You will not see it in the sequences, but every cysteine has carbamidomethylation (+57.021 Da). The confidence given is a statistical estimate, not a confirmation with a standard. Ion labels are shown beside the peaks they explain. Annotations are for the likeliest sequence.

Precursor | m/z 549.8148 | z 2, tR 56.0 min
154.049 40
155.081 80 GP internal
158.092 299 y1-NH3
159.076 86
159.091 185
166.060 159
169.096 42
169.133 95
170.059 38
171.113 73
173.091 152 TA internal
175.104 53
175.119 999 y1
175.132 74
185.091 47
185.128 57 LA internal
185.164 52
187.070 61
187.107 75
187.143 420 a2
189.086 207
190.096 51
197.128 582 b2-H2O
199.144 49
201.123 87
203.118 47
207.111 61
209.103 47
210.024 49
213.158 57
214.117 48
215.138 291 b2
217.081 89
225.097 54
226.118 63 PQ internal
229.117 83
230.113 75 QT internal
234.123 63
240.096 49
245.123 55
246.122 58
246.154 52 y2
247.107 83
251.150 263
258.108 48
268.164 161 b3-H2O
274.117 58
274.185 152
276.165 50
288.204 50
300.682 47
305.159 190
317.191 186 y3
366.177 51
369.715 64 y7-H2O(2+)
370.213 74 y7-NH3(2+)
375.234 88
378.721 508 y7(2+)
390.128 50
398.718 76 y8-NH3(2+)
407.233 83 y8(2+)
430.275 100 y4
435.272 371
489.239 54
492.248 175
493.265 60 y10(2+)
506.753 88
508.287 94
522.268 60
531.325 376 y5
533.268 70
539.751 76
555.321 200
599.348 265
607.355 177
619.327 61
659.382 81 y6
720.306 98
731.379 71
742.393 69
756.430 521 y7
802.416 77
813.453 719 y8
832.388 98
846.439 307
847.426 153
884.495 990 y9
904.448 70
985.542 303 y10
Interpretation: ITAGPQTLAAR (99%)
Modifications: none
Calculated mass: 1097.6193 Da
Precursor mass error: -3.9 ppm
Intensity explained: 55%
Source protein: Uncharacterized protein (SPO1897, Q5LS72)
Location: 376-386
Taxon: Ruegeria pomeroyi
Neutral mass: 1097.615 Da
Order not fixed by the main ion series: none

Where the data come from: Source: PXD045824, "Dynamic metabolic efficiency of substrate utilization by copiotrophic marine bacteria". Organisms in this study: Alteromonas macleodii and Ruegeria pomeroyi DSS-3. Recorded for this sample: strain: DSS-3; material: cells; medium: acetate. Cleaved with trypsin. The peptides were measured on Orbitrap Fusion.